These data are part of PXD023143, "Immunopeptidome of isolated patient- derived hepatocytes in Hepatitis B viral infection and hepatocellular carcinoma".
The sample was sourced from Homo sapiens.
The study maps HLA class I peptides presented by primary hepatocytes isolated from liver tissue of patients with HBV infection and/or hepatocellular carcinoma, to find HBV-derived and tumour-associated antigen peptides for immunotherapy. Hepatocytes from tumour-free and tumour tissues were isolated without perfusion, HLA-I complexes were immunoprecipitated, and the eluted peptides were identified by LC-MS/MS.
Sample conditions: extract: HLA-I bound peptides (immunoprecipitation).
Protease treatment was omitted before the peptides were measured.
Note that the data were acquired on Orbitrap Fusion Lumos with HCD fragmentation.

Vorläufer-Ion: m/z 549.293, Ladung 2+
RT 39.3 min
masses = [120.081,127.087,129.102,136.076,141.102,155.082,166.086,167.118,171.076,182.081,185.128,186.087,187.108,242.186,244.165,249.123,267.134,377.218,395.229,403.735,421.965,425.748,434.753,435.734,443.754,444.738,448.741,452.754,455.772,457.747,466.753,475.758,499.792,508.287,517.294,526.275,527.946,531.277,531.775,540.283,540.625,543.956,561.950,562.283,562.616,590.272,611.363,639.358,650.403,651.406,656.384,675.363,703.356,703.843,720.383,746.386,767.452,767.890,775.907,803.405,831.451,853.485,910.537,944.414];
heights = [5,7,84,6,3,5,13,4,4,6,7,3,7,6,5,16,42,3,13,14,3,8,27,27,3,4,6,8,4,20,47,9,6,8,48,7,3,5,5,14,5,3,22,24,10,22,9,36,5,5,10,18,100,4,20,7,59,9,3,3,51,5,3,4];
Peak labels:
166.086	y1+
267.134	y2+
395.229	y3+
590.272	b5+
703.356	b6+
831.451	b7+
466.753	b8++
249.123	y2-H2O+
377.218	y3-H2O+
526.275	b5-CH4SO+
639.358	b6-CH4SO+
767.452	b7-CH4SO+
457.747	b8-H2O++
675.363	a6+
517.294	prec-CH4SO++
540.283	prec-H2O++
120.081	immonium F
Sequence: RM(ox)QSALKTF - firm
Calculated mass: 1096.5699 Da | Matched intensity: 54% | Cleavages seen: 4 of 8 | Organism: Homo sapiens | Observed mass: 1096.571 Da | Order not fixed by the main ion series: R1-A5